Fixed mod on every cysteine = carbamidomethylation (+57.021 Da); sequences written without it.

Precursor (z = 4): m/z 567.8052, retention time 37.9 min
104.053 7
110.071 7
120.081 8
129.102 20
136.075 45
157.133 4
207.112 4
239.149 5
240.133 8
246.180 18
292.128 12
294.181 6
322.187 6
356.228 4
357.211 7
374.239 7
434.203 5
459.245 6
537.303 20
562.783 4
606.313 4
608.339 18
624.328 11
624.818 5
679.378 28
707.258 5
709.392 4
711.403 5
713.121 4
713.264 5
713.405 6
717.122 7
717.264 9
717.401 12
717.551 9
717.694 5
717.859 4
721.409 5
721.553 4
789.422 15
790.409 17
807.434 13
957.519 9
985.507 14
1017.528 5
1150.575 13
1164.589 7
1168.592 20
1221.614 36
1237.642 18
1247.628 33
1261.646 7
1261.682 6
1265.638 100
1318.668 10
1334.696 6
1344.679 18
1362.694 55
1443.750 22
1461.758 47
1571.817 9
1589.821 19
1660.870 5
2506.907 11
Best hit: LAHHFGKEFTPPVQAAYQKV, near certain
Modified residues: none | Theoretical neutral mass: 2267.1851 Da | Explained intensity: 69% | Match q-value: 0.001 | Species: Homo sapiens | Measured neutral mass: 2267.192 Da
Peaks accounted for: Imm-H (110.071) | Imm-F (120.081) | Imm-Y (136.075) | a2 (157.133) | y2 (246.180) | int YQ (292.128) | int PPV (294.181) | b3 (322.187) | y3-H2O (356.228) | y3-NH3 (357.211) | y3 (374.239) | int QAAY (434.203) | b4 (459.245) | y4 (537.303) | b5 (606.313) | y5 (608.339) | y6 (679.378) | y7-NH3 (790.409) | y7 (807.434) | b10-H2O (1150.575) | b10 (1168.592) | a11 (1237.642) | b11-H2O (1247.628) | b11 (1265.638) | a12 (1334.696) | b12-H2O (1344.679) | b12 (1362.694) | b13-H2O (1443.750) | b13 (1461.758) | b14-H2O (1571.817) | b14 (1589.821) | b15 (1660.870)

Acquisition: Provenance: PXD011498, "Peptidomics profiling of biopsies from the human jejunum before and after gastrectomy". Sample source (organism): Homo sapiens. A protease was not used on the sample before the peptides were measured. Run on Q Exactive.